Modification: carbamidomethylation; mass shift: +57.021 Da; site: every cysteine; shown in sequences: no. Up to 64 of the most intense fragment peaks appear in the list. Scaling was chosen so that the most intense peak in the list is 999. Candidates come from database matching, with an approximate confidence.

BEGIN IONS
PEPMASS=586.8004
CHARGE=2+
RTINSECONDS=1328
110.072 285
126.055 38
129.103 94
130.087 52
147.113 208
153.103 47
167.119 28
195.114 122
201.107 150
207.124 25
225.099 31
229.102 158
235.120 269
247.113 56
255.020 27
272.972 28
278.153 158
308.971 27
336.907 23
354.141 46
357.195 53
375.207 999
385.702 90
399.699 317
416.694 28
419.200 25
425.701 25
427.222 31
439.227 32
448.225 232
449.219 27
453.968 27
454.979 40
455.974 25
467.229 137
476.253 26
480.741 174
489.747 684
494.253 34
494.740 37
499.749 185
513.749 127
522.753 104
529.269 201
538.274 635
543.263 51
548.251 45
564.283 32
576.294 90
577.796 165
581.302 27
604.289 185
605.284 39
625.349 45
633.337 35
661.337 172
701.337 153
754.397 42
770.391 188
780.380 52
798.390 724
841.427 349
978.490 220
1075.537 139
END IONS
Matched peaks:
m/z 147.11: y1
m/z 278.15: y2
m/z 375.21: y3
m/z 625.35: y5
m/z 754.40: y6
m/z 841.43: y7
m/z 978.49: y8
m/z 489.75: y8 2+
m/z 1075.54: y9
m/z 538.27: y9 2+
m/z 195.11: b2
m/z 419.20: b4
m/z 548.25: b5
m/z 661.34: b6
m/z 798.39: b7
m/z 399.70: b7 2+
m/z 448.23: b8 2+
m/z 513.75: b9 2+
m/z 129.10: y1-H2O
m/z 130.09: y1-NH3
m/z 357.20: y3-H2O
m/z 494.25: y4-H2O
m/z 480.74: y8-H2O 2+
m/z 529.27: y9-H2O 2+
m/z 780.38: b7-H2O
m/z 439.23: b8-H2O 2+
m/z 167.12: a2
m/z 633.34: a6
m/z 577.80: precursor-H2O 2+
m/z 201.11: PM-CO internal
m/z 207.12: PH-CO internal
m/z 225.10: HS internal
m/z 229.10: PM internal
m/z 235.12: PH internal
m/z 354.14: HSE internal
m/z 467.23: HSEL internal
m/z 564.28: PHSEL internal
m/z 701.34: PHSELH internal
m/z 110.07: imm. H
Likeliest peptide: PPHSELHPMK
How sure: very high
Formula: C52H81N15O14S
Monoisotopic mass: 1171.5808 Da
Precursor error: +4.6 ppm
Share of listed intensity explained: 83%
Cleavages seen: 9 of 9
Source protein: Serine/threonine-protein kinase 24 (STK24, Q9Y6E0)
Location: 229-238
Taxon: Homo sapiens
Neutral mass: 1171.586 Da

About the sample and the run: The sample under study is from Homo sapiens. Ions fragmented via HCD.